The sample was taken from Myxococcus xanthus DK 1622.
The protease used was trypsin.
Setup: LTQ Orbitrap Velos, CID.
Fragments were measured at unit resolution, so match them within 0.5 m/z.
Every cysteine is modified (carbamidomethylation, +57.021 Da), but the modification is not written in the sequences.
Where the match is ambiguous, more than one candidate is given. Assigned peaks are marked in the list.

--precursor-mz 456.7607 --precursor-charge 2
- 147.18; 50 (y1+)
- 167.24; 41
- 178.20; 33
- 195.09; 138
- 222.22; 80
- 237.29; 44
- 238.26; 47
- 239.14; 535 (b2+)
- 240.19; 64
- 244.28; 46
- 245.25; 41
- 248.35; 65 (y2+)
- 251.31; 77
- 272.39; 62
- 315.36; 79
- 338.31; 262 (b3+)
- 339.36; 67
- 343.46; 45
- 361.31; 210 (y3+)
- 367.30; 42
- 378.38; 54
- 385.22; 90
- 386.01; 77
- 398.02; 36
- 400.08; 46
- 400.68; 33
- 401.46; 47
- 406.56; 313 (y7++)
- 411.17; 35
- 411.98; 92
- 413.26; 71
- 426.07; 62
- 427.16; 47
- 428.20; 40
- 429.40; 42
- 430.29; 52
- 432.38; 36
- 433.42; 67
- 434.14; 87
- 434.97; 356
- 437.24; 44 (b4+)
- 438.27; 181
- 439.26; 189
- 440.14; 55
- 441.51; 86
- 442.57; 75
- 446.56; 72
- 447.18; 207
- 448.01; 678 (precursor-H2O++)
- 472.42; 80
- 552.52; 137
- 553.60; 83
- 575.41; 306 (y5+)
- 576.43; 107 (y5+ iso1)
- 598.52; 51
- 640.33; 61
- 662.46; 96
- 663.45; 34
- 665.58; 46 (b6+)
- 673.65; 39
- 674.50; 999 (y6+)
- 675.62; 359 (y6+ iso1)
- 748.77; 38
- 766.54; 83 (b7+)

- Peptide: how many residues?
  The peptide has 8 residues.

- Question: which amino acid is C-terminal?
  K, lysine.

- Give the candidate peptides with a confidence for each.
  THVVDITK
Probability correct: 99%

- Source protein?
  Glutathione S-transferase domain protein (MXAN_0864, Q1DDZ8), residues 28 to 35.

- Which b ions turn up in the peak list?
  b2, b3, b4, b6 and b7.